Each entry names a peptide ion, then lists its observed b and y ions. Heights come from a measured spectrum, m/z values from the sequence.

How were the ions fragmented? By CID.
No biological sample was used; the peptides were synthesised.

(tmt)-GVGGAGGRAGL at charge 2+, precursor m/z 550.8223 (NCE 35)
189.12 9 y2
260.16 7 y3
287.19 26 b1
301.17 3 y7 2+
329.69 4 y8 2+
358.20 23 y9 2+
386.26 32 b2
407.73 29 y10 2+
416.26 9 y4
421.25 100 b8 2+
443.28 48 b3
456.76 23 b9 2+
473.28 23 y5
485.28 45 b10 2+
500.30 42 b4
530.30 35 y6
571.34 35 b5
601.34 16 y7
628.36 48 b6
658.36 51 y8
685.38 35 b7
715.38 57 y9
814.45 28 y10

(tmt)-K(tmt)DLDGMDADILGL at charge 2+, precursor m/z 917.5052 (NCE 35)
559.82 2 b6 2+
587.43 1 b1
617.33 28 b7 2+
652.85 4 b8 2+
702.46 8 b2
710.36 100 b9 2+
716.38 2 y7
766.91 39 b10 2+
815.54 1 b3
823.45 42 b11 2+
851.96 17 b12 2+
930.57 12 b4
1118.63 1 b6
1233.65 3 b7
1304.69 1 b8
1419.72 2 b9
1532.80 1 b10

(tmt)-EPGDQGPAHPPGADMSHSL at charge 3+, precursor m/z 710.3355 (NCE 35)
219.13 1 y2
356.19 6 y3
359.21 10 b1
443.22 3 y4
456.27 2 b2
457.71 2 y9 2+
506.23 28 y10 2+
513.29 1 b3
559.78 71 b9 2+
574.27 16 y5
608.30 9 b10 2+
610.28 1 y12 2+
628.31 100 b4
656.83 10 b11 2+
658.81 6 y13 2+
685.34 5 b12 2+
687.32 7 y14 2+
689.29 3 y6
720.86 3 b13 2+
751.35 13 y15 2+
756.37 7 b5
760.33 4 y7
778.37 67 b14 2+
813.39 11 b6
817.35 4 y8
843.89 19 b15 2+
885.90 12 y18 2+
887.41 70 b16 2+
914.40 11 y9
955.94 10 b17 2+
981.48 36 b8
1011.46 73 y10
1118.54 32 b9
1148.52 3 y11

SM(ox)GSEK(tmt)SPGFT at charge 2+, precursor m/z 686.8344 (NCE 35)
267.13 2 y2
421.21 33 y4
497.77 14 y7 2+
508.24 11 y5
525.26 2 b8 2+
541.29 1 y8 2+
553.77 7 b9 2+
569.80 8 y9 2+
627.31 100 b10 2+
643.32 3 y10 2+
865.50 20 y6
952.46 50 b7
994.54 5 y7
1081.57 2 y8
1106.53 1 b9
1138.59 7 y9

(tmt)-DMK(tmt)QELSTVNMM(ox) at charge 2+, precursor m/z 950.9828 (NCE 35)
345.20 18 b1
602.34 18 b6 2+
696.38 18 b8 2+
713.37 9 y10 2+
745.92 27 b9 2+
778.89 36 y11 2+
802.94 100 b10 2+
811.37 64 y7
868.46 55 b11 2+
1203.68 9 b6
1490.83 9 b9

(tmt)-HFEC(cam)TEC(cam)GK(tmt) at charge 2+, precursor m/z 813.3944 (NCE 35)
367.23 54 b1
376.28 12 y1
433.30 22 y2
492.23 2 y6 2+
514.30 33 b2
593.33 57 y3
630.28 2 y8 2+
643.34 50 b3
722.37 27 y4
803.37 13 b4
823.42 20 y5
904.42 10 b5
983.45 65 y6
1033.46 40 b6
1112.49 61 y7
1193.49 7 b7
1250.51 5 b8
1259.56 100 y8